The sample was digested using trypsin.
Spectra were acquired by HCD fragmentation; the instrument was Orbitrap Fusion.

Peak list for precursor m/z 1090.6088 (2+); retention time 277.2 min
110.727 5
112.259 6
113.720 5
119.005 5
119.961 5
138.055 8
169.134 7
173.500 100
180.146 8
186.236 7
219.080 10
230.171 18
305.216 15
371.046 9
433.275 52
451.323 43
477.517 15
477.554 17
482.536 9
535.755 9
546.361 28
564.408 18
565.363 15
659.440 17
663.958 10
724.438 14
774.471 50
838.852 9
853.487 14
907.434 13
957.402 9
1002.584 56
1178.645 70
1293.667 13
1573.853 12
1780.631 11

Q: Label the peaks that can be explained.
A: y1 +K(tmtpro) = 451.323, y2 +L = 564.408, y3 +C(cam) = 724.438, y4 +E = 853.487, y7 +PEV = 1178.645, y8 +D = 1293.667, b1 +(tmtpro)-Q = 433.275, b2 +L = 546.361, b3 +L = 659.440, b4 +D = 774.471, b6 +LD = 1002.584, cleaved tag = 305.216

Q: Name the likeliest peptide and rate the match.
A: (tmtpro)-QLLDLDPEVEC(cam)LK(tmtpro) (99%)